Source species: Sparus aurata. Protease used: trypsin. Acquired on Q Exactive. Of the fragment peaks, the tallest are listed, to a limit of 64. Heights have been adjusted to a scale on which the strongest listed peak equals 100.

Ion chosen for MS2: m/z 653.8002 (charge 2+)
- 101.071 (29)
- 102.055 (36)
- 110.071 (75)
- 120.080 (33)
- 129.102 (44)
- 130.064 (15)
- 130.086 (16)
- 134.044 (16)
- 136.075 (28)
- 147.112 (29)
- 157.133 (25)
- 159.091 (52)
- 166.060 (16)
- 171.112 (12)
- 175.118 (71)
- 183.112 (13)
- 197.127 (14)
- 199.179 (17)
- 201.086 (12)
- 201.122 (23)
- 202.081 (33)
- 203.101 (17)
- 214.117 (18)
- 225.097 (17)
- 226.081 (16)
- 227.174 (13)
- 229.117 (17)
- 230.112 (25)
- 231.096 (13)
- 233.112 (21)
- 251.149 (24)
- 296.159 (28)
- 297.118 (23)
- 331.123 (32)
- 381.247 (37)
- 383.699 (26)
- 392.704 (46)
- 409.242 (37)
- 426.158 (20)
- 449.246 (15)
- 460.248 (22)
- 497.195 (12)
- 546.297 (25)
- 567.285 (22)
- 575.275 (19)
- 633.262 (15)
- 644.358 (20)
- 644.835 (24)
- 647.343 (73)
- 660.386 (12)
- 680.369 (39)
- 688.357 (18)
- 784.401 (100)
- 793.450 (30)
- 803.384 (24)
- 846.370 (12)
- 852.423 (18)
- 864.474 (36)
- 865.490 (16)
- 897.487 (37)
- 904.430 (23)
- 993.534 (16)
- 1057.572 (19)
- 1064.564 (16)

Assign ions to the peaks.
175.118 y1 +R; 460.248 y4 +GID; 575.275 y5 +D; 688.357 y6 +I; 803.384 y7 +D; 904.430 y8 +T; 102.055 a1; 159.091 imm(W)

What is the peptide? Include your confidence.
ESWTDIDGIDR 99%
Probably mixed in: QNAEAILTSGFR, 2+, precursor 653.84. Ions: 567.285 y5; 680.369 y6; 793.450 y7; 993.534 y9; 1064.564 y10